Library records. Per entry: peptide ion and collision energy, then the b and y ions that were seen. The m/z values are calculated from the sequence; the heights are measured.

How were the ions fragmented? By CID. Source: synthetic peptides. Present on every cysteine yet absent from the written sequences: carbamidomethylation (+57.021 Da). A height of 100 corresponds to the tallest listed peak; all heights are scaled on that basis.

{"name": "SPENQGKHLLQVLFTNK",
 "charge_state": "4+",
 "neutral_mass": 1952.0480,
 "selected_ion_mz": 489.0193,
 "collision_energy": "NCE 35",
 "masses": [147.113, 181.605, 185.092, 255.140, 261.156, 293.475, 311.682, 314.135, 331.170, 361.216, 362.203, 368.865, 371.180, 411.551, 425.245, 428.178, 439.709, 444.574, 466.614, 482.268, 496.251, 509.272, 509.300, 531.291, 538.329, 547.314, 552.793, 556.236, 590.328, 613.258, 616.823, 622.356, 622.679, 666.357, 699.417, 721.424, 722.899, 741.353, 763.446, 796.433, 820.468, 846.957, 849.483, 878.411, 884.989, 903.979, 962.567, 991.496, 1104.580],
 "heights": [1, 1, 2, 4, 2, 1, 7, 4, 1, 3, 10, 3, 2, 13, 8, 2, 6, 33, 3, 8, 3, 73, 73, 4, 2, 1, 16, 1, 9, 1, 30, 22, 22, 100, 1, 8, 10, 2, 1, 1, 1, 1, 2, 1, 1, 1, 1, 1, 1],
 "annotation": ["y1", "y3++", "b2", "y4++", "y2", "b8+++", "y5++", "b3", "b9+++", "y6++", "y3", "b10+++", "b7++", "b11+++", "y7++", "b4", "b8++", "b12+++", "y12+++", "b13+++", "b9++", "y4", "y13+++", "b14+++", "y9++", "y14+++", "b10++", "b5", "y15+++", "b6", "b11++", "y5", "y16+++", "b12++", "y12++", "y6", "b13++", "b7", "y13++", "b14++", "y14++", "b15++", "y7", "b8", "y15++", "b16++", "y8", "b9", "b10"]}

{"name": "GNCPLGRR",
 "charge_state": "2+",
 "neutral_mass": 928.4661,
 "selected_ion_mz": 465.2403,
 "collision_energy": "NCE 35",
 "masses": [172.072, 175.119, 251.166, 299.693, 332.102, 378.185, 379.708, 388.242, 429.155, 436.730, 501.326, 542.239, 598.378, 599.261, 755.362, 758.409, 872.452],
 "heights": [3, 15, 1, 8, 10, 2, 13, 4, 8, 100, 2, 3, 7, 4, 8, 1, 1],
 "annotation": ["b2", "y1", "y4++", "y5++", "b3", "b7++", "y6++", "y3", "b4", "y7++", "y4", "b5", "y5", "b6", "b7", "y6", "y7"]}

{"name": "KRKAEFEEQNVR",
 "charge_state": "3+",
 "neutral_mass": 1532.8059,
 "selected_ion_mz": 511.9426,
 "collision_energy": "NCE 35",
 "masses": [175.119, 274.187, 285.203, 307.193, 323.169, 380.727, 388.230, 413.298, 445.248, 509.769, 516.289, 561.265, 573.799, 613.378, 625.312, 630.820, 645.331, 680.354, 703.363, 760.446, 774.374, 889.489, 921.442, 1050.485],
 "heights": [18, 12, 3, 16, 1, 38, 38, 22, 57, 1, 8, 5, 24, 33, 14, 11, 65, 24, 100, 12, 17, 3, 9, 1],
 "annotation": ["y1", "y2", "b2", "b5++", "y5++", "b6++", "y3", "b3", "b7++", "b8++", "y4", "y9++", "b9++", "b5", "y10++", "b10++", "y5", "b11++", "y11++", "b6", "y6", "b7", "y7", "y8"]}

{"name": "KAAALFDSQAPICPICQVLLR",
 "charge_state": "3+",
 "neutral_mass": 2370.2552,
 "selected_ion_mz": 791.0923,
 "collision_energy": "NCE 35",
 "masses": [228.152, 271.176, 288.203, 342.214, 359.200, 394.726, 401.287, 451.268, 455.298, 466.745, 499.794, 500.355, 502.264, 550.790, 579.810, 602.366, 607.332, 628.414, 636.352, 684.878, 687.348, 717.393, 720.397, 735.874, 784.426, 788.445, 804.425, 827.942, 872.431, 885.456, 901.529, 932.484, 958.990, 985.995, 998.582, 1003.521, 1015.532, 1100.573, 1122.087, 1158.612, 1213.658, 1271.696, 1368.749, 1373.688, 1439.786, 1583.825, 1743.856],
 "heights": [1, 1, 6, 2, 1, 2, 8, 1, 4, 1, 22, 17, 4, 6, 34, 5, 12, 6, 1, 100, 39, 3, 16, 3, 1, 1, 1, 2, 3, 5, 6, 9, 4, 14, 70, 53, 2, 14, 1, 23, 18, 3, 8, 9, 1, 1, 1],
 "annotation": ["b5++", "b3", "y2", "b4", "b7++", "y6++", "y3", "y7++", "b5", "b9++", "y8++", "y4", "b10++", "b11++", "y9++", "b6", "b12++", "y5", "y10++", "y11++", "b13++", "b7", "y12++", "b14++", "y13++", "y6", "b8", "y14++", "b16++", "y15++", "y7", "b9", "y16++", "b18++", "y8", "b10", "y17++", "b11", "y20++", "y9", "b12", "y10", "y11", "b13", "y12", "b15", "b16"]}

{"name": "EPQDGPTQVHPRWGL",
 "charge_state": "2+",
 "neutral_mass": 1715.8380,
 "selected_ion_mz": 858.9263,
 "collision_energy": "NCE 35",
 "masses": [355.161, 375.203, 470.188, 496.775, 527.210, 531.304, 545.252, 547.299, 595.825, 624.262, 624.336, 628.357, 671.829, 725.310, 745.879, 765.415, 793.379, 794.405, 853.369, 864.484, 952.437, 992.542, 1089.496, 1093.590, 1186.549, 1190.643, 1247.664, 1342.650, 1362.691, 1528.729],
 "heights": [1, 1, 7, 1, 2, 7, 1, 1, 3, 54, 54, 100, 4, 1, 9, 50, 10, 41, 2, 5, 8, 5, 27, 2, 3, 4, 34, 1, 5, 1],
 "annotation": ["b3", "y3", "b4", "y8++", "b5", "y4", "b10++", "y9++", "y10++", "b6", "y11++", "y5", "b12++", "b7", "y13++", "y6", "b14++", "y14++", "b8", "y7", "b9", "y8", "b10", "y9", "b11", "y10", "y11", "b12", "y12", "b13"]}

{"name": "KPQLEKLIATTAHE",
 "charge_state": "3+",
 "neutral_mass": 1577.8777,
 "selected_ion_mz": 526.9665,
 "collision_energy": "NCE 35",
 "masses": [148.060, 226.155, 229.106, 234.152, 285.119, 315.148, 354.214, 356.156, 362.721, 371.690, 419.263, 428.232, 457.204, 467.298, 475.805, 492.280, 511.324, 558.252, 561.848, 596.340, 612.372, 613.343, 629.289, 647.890, 677.372, 716.420, 724.435, 725.899, 742.373, 837.519, 855.457, 950.603, 983.552, 1021.640, 1112.595, 1122.688, 1225.679, 1294.773],
 "heights": [1, 6, 1, 1, 13, 1, 5, 6, 7, 5, 40, 7, 12, 20, 51, 7, 25, 40, 3, 19, 7, 11, 100, 9, 11, 28, 46, 49, 37, 14, 7, 1, 1, 1, 1, 1, 1, 1],
 "annotation": ["y1", "b2", "y4++", "b4++", "y2", "y6++", "b3", "y3", "b6++", "y7++", "b7++", "y8++", "y4", "b4", "b8++", "y9++", "b9++", "y5", "b10++", "b5", "b11++", "y11++", "y6", "b12++", "y12++", "b13++", "b6", "y13++", "y7", "b7", "y8", "b8", "y9", "b9", "y10", "b10", "y11", "b12"]}

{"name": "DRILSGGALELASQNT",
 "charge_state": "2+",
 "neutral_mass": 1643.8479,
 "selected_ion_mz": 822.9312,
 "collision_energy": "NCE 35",
 "masses": [234.108, 272.135, 362.167, 385.219, 442.253, 449.199, 498.303, 506.775, 520.236, 563.317, 585.336, 598.835, 633.320, 642.351, 642.357, 699.378, 706.381, 762.363, 763.402, 765.418, 770.416, 875.447, 883.500, 946.484, 1003.505, 1012.542, 1060.527, 1125.626, 1147.559, 1196.663, 1260.643, 1283.695, 1373.727, 1411.754],
 "heights": [1, 2, 5, 4, 2, 18, 27, 2, 12, 6, 18, 8, 38, 13, 13, 10, 39, 52, 100, 22, 27, 12, 42, 2, 4, 54, 18, 48, 19, 90, 5, 20, 5, 21],
 "annotation": ["y2", "b2", "y3", "b3", "b9++", "y4", "b4", "b10++", "y5", "b11++", "b5", "b12++", "y6", "b13++", "b6", "b7", "b14++", "y7", "b15++", "y15++", "b8", "y8", "b9", "y9", "y10", "b10", "y11", "b11", "y12", "b12", "y13", "b13", "y14", "b14"]}

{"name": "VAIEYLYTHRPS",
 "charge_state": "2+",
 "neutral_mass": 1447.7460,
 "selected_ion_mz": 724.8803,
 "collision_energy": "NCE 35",
 "masses": [203.103, 284.197, 359.204, 380.690, 413.239, 437.233, 496.263, 518.764, 576.303, 583.285, 597.310, 623.833, 639.828, 672.359, 675.346, 689.387, 760.374, 852.450, 873.458, 953.498, 1036.521, 1090.557, 1165.564, 1246.658, 1278.648, 1343.711, 1349.685],
 "heights": [1, 3, 11, 1, 5, 2, 26, 14, 16, 16, 47, 100, 47, 5, 17, 11, 69, 5, 42, 2, 39, 8, 20, 27, 3, 1, 1],
 "annotation": ["y2", "b3", "y3", "y6++", "b4", "y7++", "y4", "y8++", "b5", "y9++", "y5", "b10++", "y10++", "b11++", "y11++", "b6", "y6", "b7", "y7", "b8", "y8", "b9", "y9", "b10", "y10", "b11", "y11"]}

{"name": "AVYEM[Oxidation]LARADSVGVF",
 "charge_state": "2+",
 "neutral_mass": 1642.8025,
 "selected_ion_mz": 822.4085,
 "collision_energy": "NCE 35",
 "masses": [265.155, 322.176, 334.176, 421.245, 461.243, 463.219, 475.742, 508.277, 511.260, 568.774, 591.303, 610.254, 612.290, 623.304, 661.824, 690.335, 694.341, 723.338, 737.356, 739.869, 794.375, 850.442, 921.479, 950.476, 1021.514, 1034.563, 1136.541, 1181.598, 1223.573, 1310.641, 1322.641, 1379.662, 1473.704, 1478.731],
 "heights": [1, 17, 1, 6, 1, 1, 2, 5, 2, 5, 1, 1, 16, 3, 15, 100, 3, 2, 2, 89, 7, 5, 2, 15, 10, 1, 21, 1, 21, 1, 96, 13, 1, 1],
 "annotation": ["y2", "y3", "b3", "y4", "y9++", "b4", "b8++", "y5", "b9++", "b10++", "y11++", "b5", "b11++", "y6", "b12++", "b13++", "y7", "b6", "y13++", "b14++", "b7", "y8", "y9", "b8", "b9", "y10", "b10", "y11", "b11", "y12", "b12", "b13", "y13", "b14"]}

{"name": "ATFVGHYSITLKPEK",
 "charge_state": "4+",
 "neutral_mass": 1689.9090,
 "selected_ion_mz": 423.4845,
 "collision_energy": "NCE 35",
 "masses": [147.113, 173.092, 187.108, 205.467, 239.150, 251.155, 276.155, 276.844, 307.697, 320.160, 358.221, 360.210, 373.208, 388.690, 405.896, 414.763, 424.903, 432.206, 440.243, 458.279, 472.594, 476.250, 501.303, 506.949, 539.272, 539.811, 540.631, 608.340, 613.309, 614.387, 636.851, 686.385, 715.435, 759.919, 772.909, 776.373, 810.443, 828.519, 863.405, 915.551, 976.489, 1077.536, 1078.614, 1190.620],
 "heights": [2, 40, 1, 1, 1, 1, 1, 1, 1, 2, 4, 1, 5, 1, 14, 17, 3, 1, 1, 88, 1, 5, 8, 14, 1, 10, 100, 4, 1, 2, 34, 15, 2, 1, 1, 1, 1, 1, 1, 1, 1, 1, 1, 1],
 "annotation": ["y1", "b2", "y3++", "y5+++", "y6+++", "y4++", "y2", "y7+++", "y5++", "b3", "y6++", "y9+++", "y3", "b7++", "y10+++", "y7++", "y11+++", "b8++", "b12+++", "y8++", "b13+++", "b5", "y4", "y13+++", "b10++", "y9++", "y14+++", "y10++", "b6", "y5", "y11++", "y12++", "y6", "y13++", "b14++", "b7", "y14++", "y7", "b8", "y8", "b9", "b10", "y9", "b11"]}

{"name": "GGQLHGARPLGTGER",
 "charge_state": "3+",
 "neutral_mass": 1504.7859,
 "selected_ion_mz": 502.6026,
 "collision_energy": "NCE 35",
 "masses": [175.119, 181.095, 243.109, 260.130, 304.162, 311.159, 316.672, 356.193, 361.183, 365.198, 389.209, 443.249, 462.231, 478.767, 493.252, 494.278, 507.278, 519.252, 522.789, 550.273, 573.312, 575.807, 601.823, 621.310, 632.336, 632.349, 666.344, 696.379, 729.389, 777.411, 874.464, 885.490, 987.548],
 "heights": [8, 1, 16, 18, 1, 2, 2, 4, 1, 3, 13, 3, 2, 2, 40, 19, 5, 5, 1, 2, 2, 100, 1, 4, 79, 79, 25, 12, 9, 2, 1, 1, 1],
 "annotation": ["y1", "y3++", "b3", "y5++", "y2", "b7++", "y6++", "b4", "y3", "y7++", "b8++", "y8++", "y4", "y9++", "b5", "b10++", "y10++", "y5", "b11++", "b6", "b12++", "y11++", "b13++", "b7", "y6", "y12++", "b14++", "y13++", "y7", "b8", "b9", "y8", "b10"]}

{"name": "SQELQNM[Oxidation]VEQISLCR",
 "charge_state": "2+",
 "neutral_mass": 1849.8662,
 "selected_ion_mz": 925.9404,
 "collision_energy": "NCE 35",
 "masses": [335.150, 345.140, 448.234, 453.229, 458.225, 535.266, 576.281, 586.283, 633.302, 648.350, 697.332, 700.326, 753.874, 776.408, 818.395, 847.361, 882.424, 905.451, 946.430, 1004.519, 1075.472, 1151.555, 1203.531, 1265.598, 1316.615, 1393.656, 1403.647, 1506.740, 1516.731, 1635.783, 1676.762],
 "heights": [14, 5, 13, 1, 5, 100, 1, 5, 1, 28, 3, 3, 14, 29, 11, 7, 2, 39, 8, 22, 12, 15, 12, 46, 57, 20, 8, 9, 10, 3, 6],
 "annotation": ["y2", "b3", "y3", "y7++", "b4", "y4", "y9++", "b5", "y10++", "y5", "y11++", "b6", "y12++", "y6", "y13++", "b7", "y14++", "y7", "b8", "y8", "b9", "y9", "b10", "y10", "b11", "y11", "b12", "y12", "b13", "y13", "b14"]}

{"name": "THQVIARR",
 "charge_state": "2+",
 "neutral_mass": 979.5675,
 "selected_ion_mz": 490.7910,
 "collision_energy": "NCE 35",
 "masses": [175.119, 239.114, 258.174, 290.166, 331.220, 367.172, 371.738, 402.257, 403.735, 440.267, 466.241, 515.341, 579.325, 614.410, 650.362, 742.468, 806.463, 879.527],
 "heights": [86, 100, 15, 5, 18, 63, 40, 30, 28, 78, 71, 32, 20, 59, 16, 49, 97, 3],
 "annotation": ["y1", "b2", "y4++", "b5++", "y2", "b3", "y6++", "y3", "b7++", "y7++", "b4", "y4", "b5", "y5", "b6", "y6", "b7", "y7"]}